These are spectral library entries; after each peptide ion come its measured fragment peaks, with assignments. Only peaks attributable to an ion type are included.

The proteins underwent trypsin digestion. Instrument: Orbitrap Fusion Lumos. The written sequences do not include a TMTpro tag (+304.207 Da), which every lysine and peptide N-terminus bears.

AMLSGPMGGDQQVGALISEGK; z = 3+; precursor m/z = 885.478
376.252 19 b1
451.321 55 y1
507.290 19 b2
508.342 56 y2
620.376 54 b3
637.383 22 y3
707.410 47 b4
724.412 100 y4
764.426 54 b5
837.503 48 y5
992.522 59 b7
1049.546 25 b8
1078.644 48 y8
1221.594 37 b10
Confidence: 99%

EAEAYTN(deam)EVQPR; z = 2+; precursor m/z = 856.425
272.172 11 y2
305.215 40 cleaved tag
383.203 7 y3-NH3
434.258 13 b1
499.300 16 y4
505.297 10 b2
628.341 100 y5
634.338 9 b3
705.375 15 b4
726.339 8 y6-NH3
743.369 18 y6
868.442 8 b5
969.490 7 b6
1078.518 15 y9
1084.520 19 b7
1278.599 19 y11
Confidence: 99%

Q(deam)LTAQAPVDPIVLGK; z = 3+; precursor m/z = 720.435
305.215 12 cleaved tag
312.155 48 int PVD
326.171 10 int DPI
383.191 10 int APVD
434.257 11 b1
451.319 32 y1
508.340 100 y2
547.339 13 b2
621.424 57 y3
630.376 15 b3-H2O
648.388 30 b3
847.482 46 b5
918.518 86 b6
930.627 20 y6
1229.666 29 b9
Confidence: 99%

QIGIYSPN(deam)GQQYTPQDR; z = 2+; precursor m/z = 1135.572
175.118 25 y1
305.215 7 cleaved tag
405.277 14 a1
433.272 83 b1
498.229 18 y4-NH3
515.256 40 y4
546.356 26 b2
603.379 34 b3
616.305 10 y5
688.466 12 a4
716.461 41 b4
879.523 34 b5
966.554 19 b6
1092.504 100 y9
1127.058 27 prec-NH3++
1178.638 22 b8
1304.583 36 y11
1391.615 25 y12
1554.674 23 y13
1724.792 38 y15
1837.868 18 y16
Confidence: 99%

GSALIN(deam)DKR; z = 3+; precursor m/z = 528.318
175.119 13 y1
304.214 100 y2++
361.727 50 y3++
410.727 6 y4-NH3++
419.240 26 y4++
449.267 8 b2
520.304 34 b3
605.395 8 a4
607.422 21 y2
633.389 41 b4
746.471 15 b5
820.450 7 y4-NH3
837.470 12 y4
861.500 17 b6
933.532 2 y5-NH3
950.557 3 y5
976.525 16 b7
Confidence: 99%